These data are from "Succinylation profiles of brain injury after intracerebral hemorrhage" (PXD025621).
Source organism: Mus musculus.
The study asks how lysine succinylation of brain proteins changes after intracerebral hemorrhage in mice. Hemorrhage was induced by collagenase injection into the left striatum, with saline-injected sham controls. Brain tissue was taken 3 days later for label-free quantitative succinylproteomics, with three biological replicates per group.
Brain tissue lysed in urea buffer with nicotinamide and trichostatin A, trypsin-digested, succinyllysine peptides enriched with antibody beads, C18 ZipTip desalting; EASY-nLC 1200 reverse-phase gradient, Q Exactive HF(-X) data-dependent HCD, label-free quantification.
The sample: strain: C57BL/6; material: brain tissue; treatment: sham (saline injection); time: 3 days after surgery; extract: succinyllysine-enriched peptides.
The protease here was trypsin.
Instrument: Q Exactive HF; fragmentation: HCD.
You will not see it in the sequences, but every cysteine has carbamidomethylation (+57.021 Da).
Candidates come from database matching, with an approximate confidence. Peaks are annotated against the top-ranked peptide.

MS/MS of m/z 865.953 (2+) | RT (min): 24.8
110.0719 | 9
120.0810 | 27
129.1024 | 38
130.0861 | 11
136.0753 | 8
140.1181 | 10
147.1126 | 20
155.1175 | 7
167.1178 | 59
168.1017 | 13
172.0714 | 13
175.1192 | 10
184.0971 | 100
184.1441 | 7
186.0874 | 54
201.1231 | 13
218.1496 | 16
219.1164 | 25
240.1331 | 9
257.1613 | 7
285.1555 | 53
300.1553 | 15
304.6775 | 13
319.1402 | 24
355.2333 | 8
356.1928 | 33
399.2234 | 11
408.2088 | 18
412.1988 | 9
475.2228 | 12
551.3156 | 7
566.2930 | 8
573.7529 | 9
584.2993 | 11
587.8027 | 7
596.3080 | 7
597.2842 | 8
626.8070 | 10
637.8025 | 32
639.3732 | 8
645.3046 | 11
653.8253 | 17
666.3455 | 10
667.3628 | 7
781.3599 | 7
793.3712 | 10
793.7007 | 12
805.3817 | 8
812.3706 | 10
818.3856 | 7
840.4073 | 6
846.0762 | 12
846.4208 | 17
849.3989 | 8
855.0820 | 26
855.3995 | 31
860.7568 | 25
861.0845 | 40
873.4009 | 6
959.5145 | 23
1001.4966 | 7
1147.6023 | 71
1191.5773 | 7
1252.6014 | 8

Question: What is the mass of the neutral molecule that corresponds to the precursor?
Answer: 1729.891 Da, which is the difference m/z − 1.00728 multiplied by 2.

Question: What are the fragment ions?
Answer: 120.0810 Imm-F | 129.1024 y1-H2O | 130.0861 y1-NH3 | 147.1126 y1 | 186.0874 b2 | 257.1613 a3 | 285.1555 b3 | 356.1928 b4 | 399.2234 internal VAK[Succinyl] | 551.3156 y4 | 566.2930 b5-H2O | 584.2993 b5 | 597.2842 internal PGLVDD | 666.3455 y5 | 1147.6023 y10

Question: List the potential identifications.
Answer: ANVAK[Succinyl]PGLVDDFEKK - very high